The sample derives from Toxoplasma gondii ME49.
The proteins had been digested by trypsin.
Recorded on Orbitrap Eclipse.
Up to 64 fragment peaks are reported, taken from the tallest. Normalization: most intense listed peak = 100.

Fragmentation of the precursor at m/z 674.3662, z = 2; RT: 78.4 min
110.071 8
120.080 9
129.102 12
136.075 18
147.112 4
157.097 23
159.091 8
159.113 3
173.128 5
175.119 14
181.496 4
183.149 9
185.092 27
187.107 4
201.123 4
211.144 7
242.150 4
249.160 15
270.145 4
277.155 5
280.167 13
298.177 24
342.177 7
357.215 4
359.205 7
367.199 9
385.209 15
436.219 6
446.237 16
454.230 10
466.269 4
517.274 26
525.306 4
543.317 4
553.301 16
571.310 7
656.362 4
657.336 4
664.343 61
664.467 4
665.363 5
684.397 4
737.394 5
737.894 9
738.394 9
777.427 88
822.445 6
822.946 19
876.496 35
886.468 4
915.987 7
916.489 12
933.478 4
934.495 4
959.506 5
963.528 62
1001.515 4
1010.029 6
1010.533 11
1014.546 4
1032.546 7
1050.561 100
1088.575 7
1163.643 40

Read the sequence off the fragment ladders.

Precursor m/z = 674.3662, charge = 2+, neutral mass = 1346.718 Da.

The y ladder begins at 19.018 (water plus a proton) and is read from the C-terminus:
y1 175.119: +156.101 = R
y3 359.205: +184.086 = possibly P + S
y4 446.237: +87.032 = S
y5 517.274: +71.037 = A
y6 664.343: +147.069 = F
y7 777.427: +113.084 = L/I
y8 876.496: +99.069 = V
y9 963.528: +87.032 = S
y10 1050.561: +87.033 = S
y11 1163.643: +113.082 = L/I
From the end of the y ladder to the whole peptide (MH+): 184.08 = possibly P + S

From a start of one proton (1.007), the b ions read from the N-terminal end:
b2 185.092: +184.085 = possibly P + S
b3 298.177: +113.085 = L/I
b4 385.209: +87.032 = S
b6 571.310: +186.101 = possibly S + V
b7 684.397: +113.087 = L/I

Reading, N- to C-terminus: [gap 184.085]LSSVLFAS[gap 184.086]R (unresolved stretches are given as masses). L = Leu or Ile.

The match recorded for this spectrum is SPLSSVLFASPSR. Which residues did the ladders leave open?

184.085 = SP (calculated 184.085)
184.086 = PS (calculated 184.085)
Total: 1346.719 Da calculated, 1346.718 Da from the precursor.

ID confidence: 0.99
Fragment annotation: imm F = 120.080 | a2 = 157.097 | SV-28 internal = 159.113 | LS-28 internal = 173.128 | y1 = 175.119 | PL-28 internal = 183.149 | b2 = 185.092 | SV internal = 187.107 | LS internal = 201.123 | PL internal = 211.144 | b3-18 = 280.167 | b3 = 298.177 | y3-17 = 342.177 | a4 = 357.215 | y3 = 359.205 | b4-18 = 367.199 | b4 = 385.209 | y4 = 446.237 | b5-18 = 454.230 | y5 = 517.274 | a6 = 543.317 | b6-18 = 553.301 | b6 = 571.310 | y6 = 664.343 | precursor-18(2+) = 665.363 | b7 = 684.397 | y7 = 777.427 | y8 = 876.496 | y9 = 963.528 | y10-18 = 1032.546 | y10 = 1050.561 | y11 = 1163.643